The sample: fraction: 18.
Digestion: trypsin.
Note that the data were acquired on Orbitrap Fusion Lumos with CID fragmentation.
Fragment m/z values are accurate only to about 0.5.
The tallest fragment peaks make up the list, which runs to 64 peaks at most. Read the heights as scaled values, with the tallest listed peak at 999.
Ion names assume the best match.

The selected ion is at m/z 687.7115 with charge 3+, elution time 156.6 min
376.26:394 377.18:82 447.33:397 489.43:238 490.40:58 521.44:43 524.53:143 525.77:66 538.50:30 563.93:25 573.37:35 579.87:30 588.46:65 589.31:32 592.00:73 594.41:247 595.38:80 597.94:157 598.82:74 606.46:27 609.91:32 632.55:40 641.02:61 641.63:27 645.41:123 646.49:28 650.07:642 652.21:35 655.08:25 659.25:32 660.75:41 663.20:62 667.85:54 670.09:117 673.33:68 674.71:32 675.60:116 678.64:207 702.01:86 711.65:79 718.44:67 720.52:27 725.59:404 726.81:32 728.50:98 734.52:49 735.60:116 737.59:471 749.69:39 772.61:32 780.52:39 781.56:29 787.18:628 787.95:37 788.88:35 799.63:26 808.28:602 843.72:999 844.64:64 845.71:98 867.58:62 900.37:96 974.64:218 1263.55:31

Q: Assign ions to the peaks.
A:
376.26  y1
447.33  y2
594.41  y3
780.52  y4
867.58  y5
645.41  y8^2
573.37  b3
772.61  b5
900.37  b6
524.53  b7^2
597.94  b8^2
734.52  b10^2
808.28  b11^2
843.72  b12^2
725.59  b10-18^2
377.18  y1 isotope
595.38  y3 isotope

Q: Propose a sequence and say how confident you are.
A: [TMT6plex]-IETAQQFFSWFAK[TMT6plex] - 99%

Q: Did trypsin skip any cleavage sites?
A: Missed cleavages: none.